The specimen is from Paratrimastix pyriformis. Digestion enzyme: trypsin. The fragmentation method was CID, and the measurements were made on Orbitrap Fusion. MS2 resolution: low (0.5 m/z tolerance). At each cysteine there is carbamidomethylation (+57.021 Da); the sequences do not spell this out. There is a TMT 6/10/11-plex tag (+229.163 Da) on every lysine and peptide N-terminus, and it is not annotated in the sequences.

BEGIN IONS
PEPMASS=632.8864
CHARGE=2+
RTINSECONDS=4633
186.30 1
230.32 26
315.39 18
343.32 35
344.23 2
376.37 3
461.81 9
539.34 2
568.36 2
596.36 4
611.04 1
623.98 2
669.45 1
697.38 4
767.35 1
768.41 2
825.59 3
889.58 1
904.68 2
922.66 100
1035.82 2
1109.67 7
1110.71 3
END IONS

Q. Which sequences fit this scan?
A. IPGATGYK
ID confidence: 0.99

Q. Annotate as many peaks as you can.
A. [(315.39, "a1"), (343.32, "b1"), (376.37, "y1"), (461.81, "y7++"), (539.34, "y2"), (568.36, "b4"), (596.36, "y3"), (623.98, "parent-H2O++"), (669.45, "b5"), (697.38, "y4"), (825.59, "y6"), (889.58, "b7"), (922.66, "y7")]

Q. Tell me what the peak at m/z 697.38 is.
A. The peak at m/z 697.38 comes from y4, that is, the last 4 residues (TGYK), charge 1+.

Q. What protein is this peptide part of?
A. E3 ubiquitin-protein ligase HERC2 (PAPYR_6903, A0ABQ8UH86), residues 658 to 665.

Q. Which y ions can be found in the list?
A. y1, y2, y3, y4, y6 and y7.

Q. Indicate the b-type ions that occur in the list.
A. b1, b4, b5 and b7.